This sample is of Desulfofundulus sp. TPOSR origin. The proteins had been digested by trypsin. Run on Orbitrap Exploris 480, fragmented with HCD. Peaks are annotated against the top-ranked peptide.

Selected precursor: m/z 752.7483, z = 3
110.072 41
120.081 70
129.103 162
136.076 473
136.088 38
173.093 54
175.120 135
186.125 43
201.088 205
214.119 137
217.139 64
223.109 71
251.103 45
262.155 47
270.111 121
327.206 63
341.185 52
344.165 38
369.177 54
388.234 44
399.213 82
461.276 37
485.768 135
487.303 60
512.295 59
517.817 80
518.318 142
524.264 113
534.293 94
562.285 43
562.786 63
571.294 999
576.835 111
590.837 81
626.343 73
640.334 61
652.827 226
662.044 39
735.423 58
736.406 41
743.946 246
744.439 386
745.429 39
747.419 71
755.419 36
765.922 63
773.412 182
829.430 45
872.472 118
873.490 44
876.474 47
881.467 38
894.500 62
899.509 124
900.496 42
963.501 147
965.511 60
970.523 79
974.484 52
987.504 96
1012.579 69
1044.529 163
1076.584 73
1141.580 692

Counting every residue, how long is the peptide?
21 amino acid residues.

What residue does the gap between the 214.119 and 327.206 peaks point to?
The residue matching the gap of 113.087 is leucine or isoleucine (L/I), residue mass 113.084.

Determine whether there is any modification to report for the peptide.
Yes, it carries oxidation on M15.

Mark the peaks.
y1 (175.120), y4 (388.234), y5 (487.303), y7 (747.419), y8 (876.474), y9 (963.501), y10 (1076.584), b2 (214.119), b3 (327.206), b9 (970.523), b9++ (485.768), b10++ (534.293), b11++ (590.837), b14++ (755.419), y10-CH4SO (1012.579), a2 (186.125), Imm-H (110.072)

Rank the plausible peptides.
{"VNIVVHGHNPLLSEM(ox)IVAAAR": "99%"}
Further peaks fit a co-eluting peptide: EAYPGDVFNLHSR (2+, m/z 752.87): b2 (201.088), y2 (262.155), y3 (399.213), y4 (512.295), y5 (626.343), y6 (773.412), y8 (987.504), y9 (1044.529), y10 (1141.580)